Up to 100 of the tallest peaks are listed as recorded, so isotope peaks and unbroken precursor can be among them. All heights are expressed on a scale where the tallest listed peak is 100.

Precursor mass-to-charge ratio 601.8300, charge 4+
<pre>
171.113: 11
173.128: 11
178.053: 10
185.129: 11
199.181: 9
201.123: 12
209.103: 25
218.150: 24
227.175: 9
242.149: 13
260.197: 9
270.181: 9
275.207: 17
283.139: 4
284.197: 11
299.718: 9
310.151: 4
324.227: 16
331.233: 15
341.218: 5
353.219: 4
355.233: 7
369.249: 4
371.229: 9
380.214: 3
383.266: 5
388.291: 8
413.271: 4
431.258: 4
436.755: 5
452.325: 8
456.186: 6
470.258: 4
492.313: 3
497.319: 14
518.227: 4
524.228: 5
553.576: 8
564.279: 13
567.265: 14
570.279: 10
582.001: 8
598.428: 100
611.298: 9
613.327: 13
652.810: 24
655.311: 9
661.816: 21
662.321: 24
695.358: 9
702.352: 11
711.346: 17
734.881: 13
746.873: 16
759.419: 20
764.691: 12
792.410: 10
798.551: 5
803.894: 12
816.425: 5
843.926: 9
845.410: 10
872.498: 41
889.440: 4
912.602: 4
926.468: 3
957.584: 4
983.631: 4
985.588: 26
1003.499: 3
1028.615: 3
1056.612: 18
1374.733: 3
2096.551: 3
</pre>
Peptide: HATWAKPGWDATVANTVPLIKK
Chance of being right: 0.90
Mods: none; Formula: C112H174N30O29; Mass error: -6.4 ppm; Intensity explained: 46%; Backbone bonds with an ion: 13 of 21; Source protein: Putative NipSnap protein K02D10.1 (K02D10.1, P34492); Location: 490-511; Species: Caenorhabditis elegans; Neutral mass: 2403.291 Da; Stretches of unproven order: H1-A2, W4-A5, G8-A11, T16-V17, P18-L19
Peak labels: {"209.10": "b2+", "275.21": "y2+", "299.72": "y5++", "310.15": "b3+", "324.23": "int. PLI", "388.29": "y3+", "452.33": "int. PLIK", "456.19": "int. PGWD", "492.31": "y9++", "567.27": "b5+", "598.43": "y5+", "611.30": "b11++", "652.81": "b12-H2O++", "661.82": "b12++", "662.32": "b12++ M+1", "695.36": "b6+", "702.35": "b13-H2O++", "711.35": "b13++", "746.87": "b14++", "792.41": "b7+", "798.55": "y7+", "803.89": "b15++", "845.41": "b16-H2O++", "912.60": "y8+", "983.63": "y9+"}

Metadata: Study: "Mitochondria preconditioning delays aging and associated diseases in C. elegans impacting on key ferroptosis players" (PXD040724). The sample comes from Caenorhabditis elegans. Experimental condition: material: whole worms; extract: tryptic digest of worm lysate. Digest: trypsin. Run on Q Exactive.